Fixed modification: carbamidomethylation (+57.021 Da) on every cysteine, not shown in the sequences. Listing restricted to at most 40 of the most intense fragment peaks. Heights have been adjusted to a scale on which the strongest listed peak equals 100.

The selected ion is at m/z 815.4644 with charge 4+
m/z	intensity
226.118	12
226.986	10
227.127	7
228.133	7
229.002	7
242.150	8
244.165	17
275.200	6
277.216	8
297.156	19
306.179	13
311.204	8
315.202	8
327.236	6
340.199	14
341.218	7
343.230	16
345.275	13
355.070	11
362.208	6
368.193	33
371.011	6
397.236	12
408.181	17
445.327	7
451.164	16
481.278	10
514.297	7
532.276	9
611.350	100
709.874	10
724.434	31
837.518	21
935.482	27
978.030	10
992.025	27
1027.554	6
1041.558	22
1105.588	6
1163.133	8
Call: VVYSTVDAIEKHVLEADLVIGAVLIPGAAAPK [0.90]
Modified residues: none
Calculated monoisotopic mass: 3257.8275 Da
Precursor mass error: +0.3 ppm
Intensity explained: 64%
Bond coverage: 10 of 31
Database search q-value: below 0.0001
Labelled peaks: 244.165 [y2], 315.202 [y3], 514.297 [y6], 611.350 [y7], 306.179 [y7++], 724.434 [y8], 837.518 [y9], 362.208 [b3], 935.482 [b17++], 992.025 [b18++], 1041.558 [b19++], 532.276 [b5-H2O], 226.118 [PGA internal], 228.133 [GAV internal], 242.150 [IGA internal], 297.156 [PGAA internal], 341.218 [VIGA internal], 368.193 [PGAAA internal]

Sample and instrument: Sample from Aliivibrio salmonicida LFI1238. Experimental condition: strain: LFI1238; medium: minimal medium with 1% beta-chitin as sole carbon source; time: mid-exponential phase. Proteins were subjected to digestion with trypsin. Mass spectrometer: Q Exactive. Fragmentation method: HCD.